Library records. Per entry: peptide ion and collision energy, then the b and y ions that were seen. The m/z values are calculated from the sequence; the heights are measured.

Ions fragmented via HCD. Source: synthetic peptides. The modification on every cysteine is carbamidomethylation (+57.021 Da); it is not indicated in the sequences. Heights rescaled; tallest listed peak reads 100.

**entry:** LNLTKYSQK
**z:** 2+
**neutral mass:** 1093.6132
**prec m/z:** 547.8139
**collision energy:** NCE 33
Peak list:
147.113, 37% <y1>;
228.134, 100% <b2>;
275.171, 9% <y2>;
341.218, 8% <b3>;
362.203, 48% <y3>;
377.708, 5% <y6^2+>;
434.250, 10% <y7^2+>;
442.266, 3% <b4>;
491.272, 14% <y8^2+>;
525.267, 57% <y4>

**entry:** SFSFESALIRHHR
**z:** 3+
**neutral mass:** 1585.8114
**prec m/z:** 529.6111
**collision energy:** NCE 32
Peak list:
175.119, 9% <y1>;
235.108, 13% <b2>;
312.178, 1% <y2>;
322.140, 2% <b3>;
449.237, 2% <y3>;
451.775, 2% <y7^2+>;
495.291, 12% <y8^2+>;
559.812, 16% <y9^2+>;
633.347, 22% <y10^2+>;
676.863, 100% <y11^2+>;
750.397, 2% <y12^2+>

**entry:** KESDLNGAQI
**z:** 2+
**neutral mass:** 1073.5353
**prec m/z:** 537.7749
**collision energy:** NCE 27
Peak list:
132.102, 45% <y1>;
260.160, 31% <y2>;
344.169, 7% <b6^2+>;
372.680, 29% <b7^2+>;
408.198, 15% <b8^2+>;
460.204, 14% <b4>;
472.228, 7% <b9^2+>;
502.262, 7% <y5>;
573.288, 19% <b5>;
687.331, 23% <b6>;
744.352, 74% <b7>;
815.389, 100% <b8>;
943.448, 72% <b9>